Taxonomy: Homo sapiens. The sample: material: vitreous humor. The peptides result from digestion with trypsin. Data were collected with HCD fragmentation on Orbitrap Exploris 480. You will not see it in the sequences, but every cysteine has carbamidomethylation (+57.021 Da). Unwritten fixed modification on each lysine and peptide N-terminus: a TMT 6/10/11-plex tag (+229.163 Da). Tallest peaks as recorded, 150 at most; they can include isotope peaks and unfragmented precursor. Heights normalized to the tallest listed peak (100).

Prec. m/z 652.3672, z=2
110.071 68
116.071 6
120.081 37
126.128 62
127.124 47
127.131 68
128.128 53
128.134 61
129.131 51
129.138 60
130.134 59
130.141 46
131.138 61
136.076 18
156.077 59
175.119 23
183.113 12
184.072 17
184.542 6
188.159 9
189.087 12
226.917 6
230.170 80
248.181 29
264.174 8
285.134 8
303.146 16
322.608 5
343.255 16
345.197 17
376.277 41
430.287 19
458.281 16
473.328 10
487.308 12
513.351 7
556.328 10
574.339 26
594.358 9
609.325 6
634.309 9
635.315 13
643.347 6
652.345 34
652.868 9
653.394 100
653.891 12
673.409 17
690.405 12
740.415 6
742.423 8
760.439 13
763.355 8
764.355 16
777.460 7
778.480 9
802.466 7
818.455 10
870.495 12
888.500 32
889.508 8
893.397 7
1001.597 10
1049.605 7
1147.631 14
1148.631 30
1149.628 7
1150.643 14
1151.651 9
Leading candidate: GVTSVSQIFH (very high)
Mods: only the fixed ones
Precursor mass error: +4.9 ppm
Bonds covered: 7 of 9
Protein: Plasma protease C1 inhibitor (SERPING1, P05155)
Protein positions: 217-226
Taxon: Homo sapiens
Peptide ends: one end was not made by the enzyme
Order not shown by the fragments: G1-T3
Matched peaks: 230.17 cleaved tag, 127.13 reporter, 110.07 imm(H), 126.13 reporter, 128.13 reporter, 131.14 reporter, 129.14 reporter, 156.08 y1, 130.13 reporter, 128.13 reporter, 129.13 reporter, 127.12 reporter, 130.14 reporter, 120.08 imm(F), 888.50 b7, 574.34 b4, 673.41 b5, 303.15 y2, 760.44 b6, 189.09 internal TS, 870.50 b7-H2O, 487.31 b3, 556.33 b4-H2O, 742.42 b6-H2O, 889.51 b7 isotope, 285.13 y2-H2O